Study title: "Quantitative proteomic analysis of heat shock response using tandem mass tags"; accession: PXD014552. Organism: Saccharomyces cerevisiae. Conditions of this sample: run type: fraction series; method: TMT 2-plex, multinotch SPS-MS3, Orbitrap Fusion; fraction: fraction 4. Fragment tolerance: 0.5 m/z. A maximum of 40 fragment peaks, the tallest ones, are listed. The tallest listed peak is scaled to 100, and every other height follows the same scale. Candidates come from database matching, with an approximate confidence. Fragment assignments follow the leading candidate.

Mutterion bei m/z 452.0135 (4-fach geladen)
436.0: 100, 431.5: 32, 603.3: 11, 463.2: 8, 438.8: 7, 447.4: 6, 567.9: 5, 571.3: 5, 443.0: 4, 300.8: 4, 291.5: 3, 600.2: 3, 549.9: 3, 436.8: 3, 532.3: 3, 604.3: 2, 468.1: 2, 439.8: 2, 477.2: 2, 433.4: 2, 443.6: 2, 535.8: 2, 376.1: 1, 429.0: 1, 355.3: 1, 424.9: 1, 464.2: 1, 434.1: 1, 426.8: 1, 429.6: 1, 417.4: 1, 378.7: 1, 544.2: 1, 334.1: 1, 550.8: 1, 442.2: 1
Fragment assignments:
y6 2+: 436.0
y2: 463.2
y2 iso1: 464.2
b5 2+: 532.3
b6 2+: 567.9
y3: 600.2
b7 2+: 603.3
Peptide matches:
1) [TMT6plex]-K[TMT6plex]NSM[Oxidation]QAAHSK[TMT6plex], 0.98
Chemical formula: C68[13C]12H136N19[15N]3O22S; Calculated monoisotopic mass: 1804.0234 Da; Intensity explained: 57%; From protein: Protein SPP41 (SPP41, P38904); Protein's organism: Saccharomyces cerevisiae; Observed mass: 1804.025 Da